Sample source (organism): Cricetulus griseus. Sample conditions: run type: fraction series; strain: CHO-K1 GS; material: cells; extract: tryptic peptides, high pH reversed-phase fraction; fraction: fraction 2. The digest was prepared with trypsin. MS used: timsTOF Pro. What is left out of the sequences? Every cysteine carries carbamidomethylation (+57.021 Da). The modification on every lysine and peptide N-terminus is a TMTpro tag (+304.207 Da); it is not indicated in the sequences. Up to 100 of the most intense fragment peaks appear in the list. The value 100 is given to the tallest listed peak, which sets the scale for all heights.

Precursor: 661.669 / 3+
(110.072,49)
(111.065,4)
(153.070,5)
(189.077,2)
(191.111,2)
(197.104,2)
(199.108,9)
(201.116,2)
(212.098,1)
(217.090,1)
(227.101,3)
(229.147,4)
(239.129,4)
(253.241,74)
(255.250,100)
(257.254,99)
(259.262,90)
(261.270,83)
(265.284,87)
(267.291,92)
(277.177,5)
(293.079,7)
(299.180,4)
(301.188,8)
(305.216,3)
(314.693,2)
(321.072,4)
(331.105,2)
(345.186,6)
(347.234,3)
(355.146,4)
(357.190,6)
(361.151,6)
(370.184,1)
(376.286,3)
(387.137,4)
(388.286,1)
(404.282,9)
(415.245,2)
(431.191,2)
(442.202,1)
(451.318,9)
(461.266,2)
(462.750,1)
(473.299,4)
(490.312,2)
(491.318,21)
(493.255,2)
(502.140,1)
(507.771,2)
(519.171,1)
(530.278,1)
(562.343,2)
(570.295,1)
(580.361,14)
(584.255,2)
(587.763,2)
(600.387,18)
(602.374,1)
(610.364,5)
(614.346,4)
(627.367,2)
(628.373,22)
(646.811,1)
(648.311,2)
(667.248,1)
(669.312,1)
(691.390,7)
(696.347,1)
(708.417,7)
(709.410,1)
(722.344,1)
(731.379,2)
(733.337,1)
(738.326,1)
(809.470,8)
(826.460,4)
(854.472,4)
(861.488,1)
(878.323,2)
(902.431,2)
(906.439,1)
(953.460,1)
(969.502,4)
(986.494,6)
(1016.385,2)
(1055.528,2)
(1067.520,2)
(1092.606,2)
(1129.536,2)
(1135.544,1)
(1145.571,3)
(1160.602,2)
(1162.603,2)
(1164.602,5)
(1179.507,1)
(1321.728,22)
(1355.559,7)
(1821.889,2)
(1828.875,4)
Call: VSHPECCTQEK
Confidence in the match: 99%
Close rivals: none in contention
Elemental formula: C70[13C]14H137N19[15N]4O27S2; Intensity explained: 19%; Bond coverage: 9 of 10; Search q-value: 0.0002; Precursor neutral mass: 1981.985 Da
Identified fragments: 451.318 = y(1), 580.361 = y(2), 708.417 = y(3), 809.470 = y(4), 969.502 = y(5), 1129.536 = y(6), 404.282 = b(1), 491.318 = b(2), 628.373 = b(3), 314.693 = b(3)++, 854.472 = b(5), 587.763 = b(7)++, 562.343 = y(2)-H2O, 691.390 = y(3)-NH3, 669.312 = y(8)-H2O++, 738.326 = y(9)-NH3++, 473.299 = b(2)-H2O, 610.364 = b(3)-H2O, 376.286 = a(1), 600.387 = a(3), 110.072 = imm H, 305.216 = intact tag